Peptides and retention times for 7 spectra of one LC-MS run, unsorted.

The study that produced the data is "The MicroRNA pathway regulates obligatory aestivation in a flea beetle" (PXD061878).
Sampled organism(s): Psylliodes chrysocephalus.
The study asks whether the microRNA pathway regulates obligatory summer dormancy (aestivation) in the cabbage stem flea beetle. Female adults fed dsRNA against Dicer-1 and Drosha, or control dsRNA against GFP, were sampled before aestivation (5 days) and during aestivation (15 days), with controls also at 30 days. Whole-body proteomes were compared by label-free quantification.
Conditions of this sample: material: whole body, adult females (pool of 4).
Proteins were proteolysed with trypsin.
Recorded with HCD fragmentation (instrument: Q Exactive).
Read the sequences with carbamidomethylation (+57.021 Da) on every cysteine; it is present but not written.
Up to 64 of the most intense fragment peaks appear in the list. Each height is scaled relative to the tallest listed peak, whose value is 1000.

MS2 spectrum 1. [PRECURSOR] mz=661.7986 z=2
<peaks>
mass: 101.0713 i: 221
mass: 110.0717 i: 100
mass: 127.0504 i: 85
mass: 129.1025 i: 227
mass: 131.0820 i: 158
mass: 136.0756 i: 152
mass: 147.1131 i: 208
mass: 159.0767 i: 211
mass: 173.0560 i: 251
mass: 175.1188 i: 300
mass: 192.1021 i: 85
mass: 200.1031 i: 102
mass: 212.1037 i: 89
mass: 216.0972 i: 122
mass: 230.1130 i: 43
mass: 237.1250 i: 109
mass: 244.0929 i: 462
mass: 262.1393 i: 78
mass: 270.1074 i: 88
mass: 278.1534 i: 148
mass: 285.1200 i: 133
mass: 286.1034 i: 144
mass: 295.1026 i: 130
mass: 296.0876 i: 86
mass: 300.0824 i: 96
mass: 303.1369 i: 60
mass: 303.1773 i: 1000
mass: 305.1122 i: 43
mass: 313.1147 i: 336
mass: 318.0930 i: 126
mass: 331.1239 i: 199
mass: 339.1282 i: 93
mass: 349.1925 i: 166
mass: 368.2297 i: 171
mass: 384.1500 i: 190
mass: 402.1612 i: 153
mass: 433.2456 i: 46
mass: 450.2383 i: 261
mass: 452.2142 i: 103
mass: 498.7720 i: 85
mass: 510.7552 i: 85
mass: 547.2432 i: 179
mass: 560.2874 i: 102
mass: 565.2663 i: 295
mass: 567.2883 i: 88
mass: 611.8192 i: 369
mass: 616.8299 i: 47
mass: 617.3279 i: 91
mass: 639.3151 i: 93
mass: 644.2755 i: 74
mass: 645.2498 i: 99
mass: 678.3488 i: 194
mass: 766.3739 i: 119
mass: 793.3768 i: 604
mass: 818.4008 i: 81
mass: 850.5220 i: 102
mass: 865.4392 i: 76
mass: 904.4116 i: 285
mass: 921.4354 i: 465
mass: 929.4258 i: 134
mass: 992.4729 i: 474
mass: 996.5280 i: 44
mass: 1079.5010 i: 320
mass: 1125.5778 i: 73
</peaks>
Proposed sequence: GDASAQDIDTAMK
Estimated confidence: firm
Ion assignments: 793.3768 [y(7)]; 992.4729 [y(9)]; 921.4354 [y(8)]; 244.0929 [b(3)]; 313.1147 [b(4)-H2O]; 1079.5010 [y(10)]; 565.2663 [y(5)]; 904.4116 [y(8)-NH3]; 450.2383 [y(4)]; 173.0560 [b(2)]; 129.1025 [y(1)-H2O]; 101.0713 [Q immonium]; 159.0767 [int. AS]; 147.1131 [y(1)]; 331.1239 [b(4)]; 678.3488 [y(6)]; 384.1500 [b(5)-H2O]; 349.1925 [y(3)]; 131.0820 [int. AS-CO]; 402.1612 [b(5)]; 278.1534 [y(2)]; 216.0972 [a(3)]; 452.2142 [y(8)-H2O++]; 200.1031 [int. AQ]; 645.2498 [b(7)]; 212.1037 [int. ASA-H2O]; 230.1130 [int. ASA]
tR = 22.5 min

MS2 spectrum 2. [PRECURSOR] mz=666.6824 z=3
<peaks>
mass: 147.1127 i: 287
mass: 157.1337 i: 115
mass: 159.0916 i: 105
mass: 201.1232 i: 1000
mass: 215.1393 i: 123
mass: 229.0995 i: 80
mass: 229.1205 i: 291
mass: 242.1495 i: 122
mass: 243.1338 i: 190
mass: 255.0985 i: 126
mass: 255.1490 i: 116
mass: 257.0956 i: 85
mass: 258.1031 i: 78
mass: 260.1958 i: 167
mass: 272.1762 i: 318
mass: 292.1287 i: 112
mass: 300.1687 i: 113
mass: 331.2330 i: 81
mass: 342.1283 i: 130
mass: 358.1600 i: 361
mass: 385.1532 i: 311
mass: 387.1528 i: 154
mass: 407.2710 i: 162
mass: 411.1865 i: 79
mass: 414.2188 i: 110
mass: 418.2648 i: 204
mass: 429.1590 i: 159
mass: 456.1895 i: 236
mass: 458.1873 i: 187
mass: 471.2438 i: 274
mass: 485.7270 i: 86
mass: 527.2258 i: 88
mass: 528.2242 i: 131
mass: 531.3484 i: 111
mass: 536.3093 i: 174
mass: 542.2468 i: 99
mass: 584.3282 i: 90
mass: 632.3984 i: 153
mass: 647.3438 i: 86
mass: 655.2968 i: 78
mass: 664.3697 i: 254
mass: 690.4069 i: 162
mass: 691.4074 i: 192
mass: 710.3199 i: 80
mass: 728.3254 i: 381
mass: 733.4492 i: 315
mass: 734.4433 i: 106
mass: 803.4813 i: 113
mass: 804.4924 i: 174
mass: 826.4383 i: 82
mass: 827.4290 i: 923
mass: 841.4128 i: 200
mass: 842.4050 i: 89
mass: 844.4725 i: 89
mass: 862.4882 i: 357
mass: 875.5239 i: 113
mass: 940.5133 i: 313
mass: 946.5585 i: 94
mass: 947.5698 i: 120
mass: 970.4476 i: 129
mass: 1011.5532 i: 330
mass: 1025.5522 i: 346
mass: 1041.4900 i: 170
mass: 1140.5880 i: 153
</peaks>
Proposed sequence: DIELLQNFYETTLSALK
Estimated confidence: good
Ion assignments: 201.1232 [a(2)]; 358.1600 [b(3)]; 862.4882 [y(8)]; 1025.5522 [y(9)]; 733.4492 [y(7)]; 229.1205 [b(2)]; 147.1127 [y(1)]; 471.2438 [b(4)]; 418.2648 [y(4)]; 260.1958 [y(2)]; 632.3984 [y(6)]; 531.3484 [y(5)]; 584.3282 [b(5)]; 844.4725 [y(8)-H2O]; 826.4383 [b(7)]; 331.2330 [y(3)]
tR = 89.8 min

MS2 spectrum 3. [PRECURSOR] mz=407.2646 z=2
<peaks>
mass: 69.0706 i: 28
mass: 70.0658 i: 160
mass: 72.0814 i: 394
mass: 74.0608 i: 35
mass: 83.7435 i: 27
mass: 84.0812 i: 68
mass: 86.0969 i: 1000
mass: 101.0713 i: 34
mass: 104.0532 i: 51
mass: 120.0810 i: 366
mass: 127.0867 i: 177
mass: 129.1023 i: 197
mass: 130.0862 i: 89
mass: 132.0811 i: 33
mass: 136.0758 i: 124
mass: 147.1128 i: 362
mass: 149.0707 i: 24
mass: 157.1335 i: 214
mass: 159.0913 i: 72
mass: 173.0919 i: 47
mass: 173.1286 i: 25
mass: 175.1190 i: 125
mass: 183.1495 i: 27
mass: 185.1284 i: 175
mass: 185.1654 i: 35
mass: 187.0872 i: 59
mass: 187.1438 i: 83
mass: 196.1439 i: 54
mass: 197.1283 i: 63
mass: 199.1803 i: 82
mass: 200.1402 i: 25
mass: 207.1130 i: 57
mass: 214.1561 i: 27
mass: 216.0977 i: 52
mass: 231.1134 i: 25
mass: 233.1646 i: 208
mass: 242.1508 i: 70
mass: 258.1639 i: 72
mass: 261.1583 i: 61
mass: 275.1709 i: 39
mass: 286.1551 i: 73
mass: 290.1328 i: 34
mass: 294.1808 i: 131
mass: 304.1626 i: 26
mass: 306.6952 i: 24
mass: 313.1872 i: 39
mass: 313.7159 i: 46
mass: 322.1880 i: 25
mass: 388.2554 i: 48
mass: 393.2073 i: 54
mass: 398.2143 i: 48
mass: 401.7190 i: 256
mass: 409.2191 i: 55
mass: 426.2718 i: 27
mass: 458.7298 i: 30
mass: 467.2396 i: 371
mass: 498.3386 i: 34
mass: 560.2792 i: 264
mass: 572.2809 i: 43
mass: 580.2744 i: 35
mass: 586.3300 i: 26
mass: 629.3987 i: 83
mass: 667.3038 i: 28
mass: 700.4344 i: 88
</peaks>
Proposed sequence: IALQIQK
Estimated confidence: firm
Ion assignments: 86.0969 [L/I immonium]; 147.1128 [y(1)]; 157.1335 [a(2)]; 129.1023 [y(1)-H2O]; 185.1284 [b(2)]; 130.0862 [y(1)-NH3]; 700.4344 [y(6)]; 629.3987 [y(5)]; 84.0812 [K-NH3 immonium]; 388.2554 [y(3)]; 275.1709 [y(2)]; 313.1872 [int. ALQ]; 101.0713 [Q immonium]; 426.2718 [b(4)]
tR = 25.1 min

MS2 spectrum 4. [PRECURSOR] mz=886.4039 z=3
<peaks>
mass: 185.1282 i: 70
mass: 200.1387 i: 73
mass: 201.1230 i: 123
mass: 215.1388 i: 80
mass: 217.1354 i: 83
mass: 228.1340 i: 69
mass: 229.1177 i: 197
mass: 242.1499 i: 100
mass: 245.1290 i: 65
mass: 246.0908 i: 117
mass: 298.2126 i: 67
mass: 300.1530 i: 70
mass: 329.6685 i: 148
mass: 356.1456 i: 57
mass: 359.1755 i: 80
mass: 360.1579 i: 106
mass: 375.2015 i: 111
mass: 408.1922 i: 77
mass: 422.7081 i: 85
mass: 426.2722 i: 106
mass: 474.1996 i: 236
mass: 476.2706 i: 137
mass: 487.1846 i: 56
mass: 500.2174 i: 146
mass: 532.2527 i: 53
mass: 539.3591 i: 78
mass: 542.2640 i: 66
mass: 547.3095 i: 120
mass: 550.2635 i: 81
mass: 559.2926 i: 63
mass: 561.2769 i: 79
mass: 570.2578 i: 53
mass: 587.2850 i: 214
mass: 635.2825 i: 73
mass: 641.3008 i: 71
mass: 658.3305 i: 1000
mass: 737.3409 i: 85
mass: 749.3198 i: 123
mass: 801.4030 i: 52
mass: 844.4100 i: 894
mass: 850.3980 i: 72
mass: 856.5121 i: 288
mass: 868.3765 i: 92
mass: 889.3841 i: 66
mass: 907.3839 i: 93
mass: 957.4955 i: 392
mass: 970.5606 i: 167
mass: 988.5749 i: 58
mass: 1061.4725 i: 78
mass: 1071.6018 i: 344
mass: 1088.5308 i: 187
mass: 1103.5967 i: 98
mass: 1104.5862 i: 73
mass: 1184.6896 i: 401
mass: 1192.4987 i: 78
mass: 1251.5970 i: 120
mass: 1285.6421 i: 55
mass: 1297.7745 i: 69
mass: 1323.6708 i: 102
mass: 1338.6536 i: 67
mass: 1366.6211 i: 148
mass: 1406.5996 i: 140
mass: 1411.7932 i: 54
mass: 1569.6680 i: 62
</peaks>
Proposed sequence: GTPFFGGENPGMVDYMIWPWAER
Estimated confidence: firm
Ion assignments: 658.3305 [y(5)]; 844.4100 [y(6)]; 957.4955 [y(7)]; 1088.5308 [y(8)]; 329.6685 [y(5)++]; 1366.6211 [y(10)]; 500.2174 [int. PGMVD]; 1406.5996 [b(14)]; 1251.5970 [y(9)]; 375.2015 [y(3)]; 907.3839 [b(9)]; 422.7081 [y(6)++]; 217.1354 [int. PF-CO]; 550.2635 [b(5)]; 561.2769 [y(4)]; 1192.4987 [b(12)]; 1061.4725 [b(11)]; 408.1922 [int. YMI]; 635.2825 [int. PFFGGE]; 641.3008 [y(5)-NH3]; 228.1340 [a(3)]; 889.3841 [b(9)-H2O]; 245.1290 [int. PF]; 1569.6680 [b(15)]; 532.2527 [b(5)-H2O]
Probably co-isolated: DLMNILTNPVISEIAK/2 at m/z 885.99, with 229.1177 [b(2)]; 360.1579 [b(3)]; 474.1996 [b(4)]; 547.3095 [y(5)]; 587.2850 [b(5)]; 856.5121 [y(8)]; 970.5606 [y(9)]; 1071.6018 [y(10)]; 1184.6896 [y(11)]; 1297.7745 [y(12)]
tR = 86.8 min

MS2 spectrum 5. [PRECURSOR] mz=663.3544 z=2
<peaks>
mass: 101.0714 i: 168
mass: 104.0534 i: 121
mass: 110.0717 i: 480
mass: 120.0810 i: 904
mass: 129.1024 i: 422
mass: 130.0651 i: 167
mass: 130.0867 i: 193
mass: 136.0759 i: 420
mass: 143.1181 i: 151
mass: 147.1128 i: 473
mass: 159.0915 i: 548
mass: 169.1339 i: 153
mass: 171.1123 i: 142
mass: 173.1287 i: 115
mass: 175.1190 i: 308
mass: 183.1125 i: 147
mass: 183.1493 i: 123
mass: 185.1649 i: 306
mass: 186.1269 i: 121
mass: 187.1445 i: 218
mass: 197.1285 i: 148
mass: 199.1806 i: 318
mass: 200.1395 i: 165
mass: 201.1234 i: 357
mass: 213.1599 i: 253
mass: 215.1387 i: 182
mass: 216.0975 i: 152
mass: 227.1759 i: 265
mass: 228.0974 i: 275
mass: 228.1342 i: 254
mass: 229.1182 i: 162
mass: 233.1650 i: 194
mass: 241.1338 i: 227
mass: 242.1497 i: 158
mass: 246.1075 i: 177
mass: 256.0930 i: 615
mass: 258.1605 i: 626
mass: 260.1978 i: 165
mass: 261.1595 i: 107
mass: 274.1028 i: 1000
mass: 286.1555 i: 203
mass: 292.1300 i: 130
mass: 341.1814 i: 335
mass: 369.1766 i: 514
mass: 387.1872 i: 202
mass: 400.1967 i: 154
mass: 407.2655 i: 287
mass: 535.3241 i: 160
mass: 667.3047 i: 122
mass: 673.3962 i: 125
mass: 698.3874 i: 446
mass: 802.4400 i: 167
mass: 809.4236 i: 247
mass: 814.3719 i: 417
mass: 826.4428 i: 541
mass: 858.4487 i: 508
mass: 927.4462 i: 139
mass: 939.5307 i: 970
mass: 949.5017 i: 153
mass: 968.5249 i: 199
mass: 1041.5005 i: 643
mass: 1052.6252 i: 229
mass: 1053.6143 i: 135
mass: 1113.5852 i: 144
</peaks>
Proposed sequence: DGTILQYQFLK
Estimated confidence: good
Ion assignments: 274.1028 [b(3)]; 939.5307 [y(7)]; 120.0810 [F immonium]; 256.0930 [b(3)-H2O]; 826.4428 [y(6)]; 369.1766 [b(4)-H2O]; 147.1128 [y(1)]; 698.3874 [y(5)]; 129.1024 [y(1)-H2O]; 136.0759 [Y immonium]; 341.1814 [y(5)-NH3++]; 199.1806 [int. IL-CO]; 407.2655 [y(3)]; 227.1759 [int. IL]; 809.4236 [y(6)-NH3]; 187.1445 [int. TI-CO]; 387.1872 [b(4)]; 233.1650 [int. FL-CO]; 130.0867 [y(1)-NH3]; 215.1387 [int. TI]; 246.1075 [a(3)]; 101.0714 [Q immonium]; 260.1978 [y(2)]; 535.3241 [y(4)]; 242.1497 [int. LQ]; 197.1285 [int. TI-H2O]; 292.1300 [int. QY]; 261.1595 [int. FL]
tR = 63.0 min

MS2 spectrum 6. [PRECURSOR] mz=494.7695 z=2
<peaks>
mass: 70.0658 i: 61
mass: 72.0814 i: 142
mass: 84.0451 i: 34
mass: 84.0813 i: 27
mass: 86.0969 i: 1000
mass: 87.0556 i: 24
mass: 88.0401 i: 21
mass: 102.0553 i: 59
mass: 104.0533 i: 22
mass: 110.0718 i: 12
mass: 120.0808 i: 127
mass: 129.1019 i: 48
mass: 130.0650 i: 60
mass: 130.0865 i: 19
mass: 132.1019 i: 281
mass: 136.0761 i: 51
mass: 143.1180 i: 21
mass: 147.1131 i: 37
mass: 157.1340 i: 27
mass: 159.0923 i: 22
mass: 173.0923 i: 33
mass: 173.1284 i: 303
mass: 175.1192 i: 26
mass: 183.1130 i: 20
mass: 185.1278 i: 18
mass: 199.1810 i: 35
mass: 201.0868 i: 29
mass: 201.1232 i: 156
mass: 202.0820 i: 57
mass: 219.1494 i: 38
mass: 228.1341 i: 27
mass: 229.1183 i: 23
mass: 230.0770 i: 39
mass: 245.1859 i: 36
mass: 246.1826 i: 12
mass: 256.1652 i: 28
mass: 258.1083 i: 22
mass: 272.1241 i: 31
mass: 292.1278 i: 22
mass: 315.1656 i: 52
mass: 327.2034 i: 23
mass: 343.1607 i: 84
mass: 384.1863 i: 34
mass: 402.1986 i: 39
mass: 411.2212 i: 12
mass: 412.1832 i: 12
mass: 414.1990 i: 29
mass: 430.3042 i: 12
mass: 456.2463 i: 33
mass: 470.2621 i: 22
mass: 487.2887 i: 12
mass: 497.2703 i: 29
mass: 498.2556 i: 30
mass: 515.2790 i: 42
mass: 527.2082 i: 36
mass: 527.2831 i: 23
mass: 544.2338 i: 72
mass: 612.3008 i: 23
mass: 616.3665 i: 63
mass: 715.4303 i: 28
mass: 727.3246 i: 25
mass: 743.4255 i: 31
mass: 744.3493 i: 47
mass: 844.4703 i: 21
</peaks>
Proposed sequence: SISNLNDLL
Estimated confidence: firm
Ion assignments: 86.0969 [L/I immonium]; 173.1284 [a(2)]; 132.1019 [y(1)]; 201.1232 [b(2)]; 202.0820 [int. SN]; 315.1656 [int. ISN]; 744.3493 [b(7)]; 515.2790 [b(5)]; 402.1986 [b(4)]; 230.0770 [int. ND]; 245.1859 [y(2)]; 384.1863 [b(4)-H2O]; 456.2463 [y(4)-H2O]; 498.2556 [b(5)-NH3]; 497.2703 [b(5)-H2O]; 228.1341 [int. NL]; 727.3246 [b(7)-NH3]; 87.0556 [N immonium]; 612.3008 [b(6)-NH3]; 229.1183 [int. DL]; 88.0401 [D immonium]; 183.1130 [b(2)-H2O]; 487.2887 [a(5)]
Probably co-isolated: AEAAIAIEVGEALVK/3 at m/z 495.28, with 147.1131 [y(1)]; 201.0868 [b(2)]; 246.1826 [y(2)]; 272.1241 [b(3)]; 343.1607 [b(4)]; 430.3042 [y(4)]; 527.2831 [b(6)]; 616.3665 [y(6)]; 715.4303 [y(7)]
tR = 68.4 min

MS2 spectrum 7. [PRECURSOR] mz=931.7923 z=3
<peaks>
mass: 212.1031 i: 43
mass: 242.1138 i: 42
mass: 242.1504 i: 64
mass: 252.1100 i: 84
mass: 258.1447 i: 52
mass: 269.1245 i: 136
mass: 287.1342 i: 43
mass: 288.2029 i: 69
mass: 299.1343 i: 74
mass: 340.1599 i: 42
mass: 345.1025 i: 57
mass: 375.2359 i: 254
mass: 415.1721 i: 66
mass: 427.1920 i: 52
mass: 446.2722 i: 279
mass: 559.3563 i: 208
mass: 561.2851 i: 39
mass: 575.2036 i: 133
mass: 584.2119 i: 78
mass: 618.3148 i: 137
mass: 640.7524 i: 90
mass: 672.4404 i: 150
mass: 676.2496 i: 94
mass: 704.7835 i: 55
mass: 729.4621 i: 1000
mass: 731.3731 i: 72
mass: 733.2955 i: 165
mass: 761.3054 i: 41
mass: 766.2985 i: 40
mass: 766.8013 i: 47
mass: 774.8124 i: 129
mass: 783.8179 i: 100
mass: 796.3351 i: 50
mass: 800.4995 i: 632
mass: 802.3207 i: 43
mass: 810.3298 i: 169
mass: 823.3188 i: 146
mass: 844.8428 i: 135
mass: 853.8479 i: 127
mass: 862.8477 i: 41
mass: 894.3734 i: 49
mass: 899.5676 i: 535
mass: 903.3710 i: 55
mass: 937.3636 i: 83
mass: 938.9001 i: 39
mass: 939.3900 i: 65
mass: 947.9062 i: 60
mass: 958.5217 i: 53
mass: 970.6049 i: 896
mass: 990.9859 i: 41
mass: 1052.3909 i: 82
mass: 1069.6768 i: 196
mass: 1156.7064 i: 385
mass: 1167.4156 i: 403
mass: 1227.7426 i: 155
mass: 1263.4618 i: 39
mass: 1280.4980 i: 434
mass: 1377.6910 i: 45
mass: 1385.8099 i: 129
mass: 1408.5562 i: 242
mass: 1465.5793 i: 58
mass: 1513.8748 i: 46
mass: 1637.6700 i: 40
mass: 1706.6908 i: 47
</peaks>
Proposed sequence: HNYCTFNDDIQGTASVAVAGLLASLR
Estimated confidence: firm
Ion assignments: 729.4621 [y(7)]; 970.6049 [y(10)]; 800.4995 [y(8)]; 899.5676 [y(9)]; 1280.4980 [b(10)]; 1167.4156 [b(9)]; 1156.7064 [y(12)]; 446.2722 [y(4)]; 375.2359 [y(3)]; 1408.5562 [b(11)]; 559.3563 [y(5)]; 1069.6768 [y(11)]; 810.3298 [b(14)-H2O++]; 733.2955 [b(12)++]; 1227.7426 [y(13)]; 672.4404 [y(6)]; 823.3188 [b(6)]; 269.1245 [int. QGT-H2O]; 575.2036 [b(4)]; 774.8124 [b(13)-H2O++]; 1385.8099 [y(15)]; 853.8479 [b(15)-H2O++]; 783.8179 [b(13)++]; 676.2496 [b(5)]; 640.7524 [b(10)++]; 252.1100 [b(2)]; 937.3636 [b(7)]; 1052.3909 [b(8)]; 584.2119 [b(9)++]; 288.2029 [y(2)]; 415.1721 [b(3)]; 939.3900 [b(17)-NH3++]; 242.1504 [int. IQ]; 947.9062 [b(17)++]; 1465.5793 [b(12)]; 345.1025 [int. NDD]; 704.7835 [b(11)++]; 258.1447 [int. ASV]; 1706.6908 [b(15)-H2O]; 1513.8748 [y(16)]; 287.1342 [int. QGT]; 862.8477 [b(15)++]; 1637.6700 [b(14)]; 938.9001 [b(17)-H2O++]
tR = 80.6 min